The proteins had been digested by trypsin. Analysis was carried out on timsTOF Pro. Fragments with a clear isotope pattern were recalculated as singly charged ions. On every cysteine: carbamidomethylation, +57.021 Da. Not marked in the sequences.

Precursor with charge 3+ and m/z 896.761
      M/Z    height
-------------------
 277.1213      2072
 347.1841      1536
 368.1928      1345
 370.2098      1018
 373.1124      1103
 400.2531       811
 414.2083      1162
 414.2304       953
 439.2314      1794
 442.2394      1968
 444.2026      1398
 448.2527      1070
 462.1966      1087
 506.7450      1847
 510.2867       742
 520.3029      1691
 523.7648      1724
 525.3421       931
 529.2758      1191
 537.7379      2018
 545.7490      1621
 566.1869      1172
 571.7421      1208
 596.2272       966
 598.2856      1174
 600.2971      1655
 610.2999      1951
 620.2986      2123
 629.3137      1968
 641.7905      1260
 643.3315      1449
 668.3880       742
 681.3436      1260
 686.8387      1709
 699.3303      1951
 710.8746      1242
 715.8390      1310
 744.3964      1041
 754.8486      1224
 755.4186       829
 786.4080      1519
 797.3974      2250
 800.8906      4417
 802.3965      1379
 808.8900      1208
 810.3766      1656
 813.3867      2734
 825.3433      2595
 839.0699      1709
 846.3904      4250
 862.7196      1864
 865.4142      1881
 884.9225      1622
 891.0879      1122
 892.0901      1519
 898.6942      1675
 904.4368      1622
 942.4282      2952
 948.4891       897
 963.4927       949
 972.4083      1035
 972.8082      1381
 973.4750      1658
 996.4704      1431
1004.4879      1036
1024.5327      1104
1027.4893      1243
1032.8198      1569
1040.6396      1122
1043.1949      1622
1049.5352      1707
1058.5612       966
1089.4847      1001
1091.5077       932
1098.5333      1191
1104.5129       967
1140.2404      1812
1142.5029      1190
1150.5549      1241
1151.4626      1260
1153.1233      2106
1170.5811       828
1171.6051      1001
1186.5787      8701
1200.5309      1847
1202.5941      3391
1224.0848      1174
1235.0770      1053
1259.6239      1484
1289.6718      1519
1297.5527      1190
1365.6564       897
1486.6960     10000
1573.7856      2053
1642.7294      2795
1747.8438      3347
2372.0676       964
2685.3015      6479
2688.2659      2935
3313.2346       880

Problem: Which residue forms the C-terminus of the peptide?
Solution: That is valine (V).

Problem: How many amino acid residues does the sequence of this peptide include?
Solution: Number of residues: 23.

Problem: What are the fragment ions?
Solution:
1486.6960,b13
1186.5787,b10
1202.5941,y10
942.4282,y8
2688.2659,p
813.3867,y7
797.3974,b7
629.3137,b11²⁺
610.2999,internal-PHDIF
699.3303,y6
865.4142,b15-NH3²⁺
681.3436,y6-H2O
529.2758,b9²⁺
598.2856,y5
891.0879,p-NH3³⁺
462.1966,internal-FEAN
448.2527,b4
1089.4847,y9

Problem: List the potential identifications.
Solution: YGVKPHDIFEANDLFENTNHTQV (very high)

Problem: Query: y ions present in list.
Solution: y5, y6, y7, y8, y9 and y10.

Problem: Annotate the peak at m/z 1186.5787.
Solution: m/z: 1186.5787 | Ion: b10 | Description: the first 10 residues (YGVKPHDIFE), charge 1+

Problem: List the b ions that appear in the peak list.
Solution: b4, b7, b9, b10, b11 and b13.

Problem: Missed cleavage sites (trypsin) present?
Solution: No, none.